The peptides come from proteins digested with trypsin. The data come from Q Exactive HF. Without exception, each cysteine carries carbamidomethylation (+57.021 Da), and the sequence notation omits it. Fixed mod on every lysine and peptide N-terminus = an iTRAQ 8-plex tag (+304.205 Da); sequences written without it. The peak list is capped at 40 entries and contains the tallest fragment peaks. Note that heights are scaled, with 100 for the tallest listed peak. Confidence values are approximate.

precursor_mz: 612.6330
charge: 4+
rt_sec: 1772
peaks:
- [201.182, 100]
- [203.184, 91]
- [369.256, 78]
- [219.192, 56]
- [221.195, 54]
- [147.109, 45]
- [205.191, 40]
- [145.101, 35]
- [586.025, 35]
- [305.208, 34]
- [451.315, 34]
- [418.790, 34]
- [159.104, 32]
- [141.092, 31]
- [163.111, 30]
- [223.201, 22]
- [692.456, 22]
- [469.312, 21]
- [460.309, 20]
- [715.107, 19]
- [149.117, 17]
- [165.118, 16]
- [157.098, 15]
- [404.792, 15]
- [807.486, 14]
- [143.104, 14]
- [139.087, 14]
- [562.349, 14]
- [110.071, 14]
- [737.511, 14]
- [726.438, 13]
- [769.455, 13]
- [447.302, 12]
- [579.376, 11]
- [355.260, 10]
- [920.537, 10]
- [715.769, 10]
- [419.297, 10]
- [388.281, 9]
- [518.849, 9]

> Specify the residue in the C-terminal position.
Lysine [K].

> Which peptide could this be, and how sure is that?
KVTVGKDDIQK
Est. probability: 99%

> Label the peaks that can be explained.
451.315 is y1, 579.376 is y2, 692.456 is y3, 807.486 is y4, 737.511 is b1, 369.256 is b1++, 418.790 is b2++, 469.312 is b3++, 518.849 is b4++, 586.025 is b8+++, 562.349 is y2-NH3, 460.309 is b3-H2O++, 305.208 is cleaved tag

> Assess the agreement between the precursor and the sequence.
m/z (calc) = 612.6371; error = -6.7 ppm.

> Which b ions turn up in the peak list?
b1, b2, b3, b4 and b8.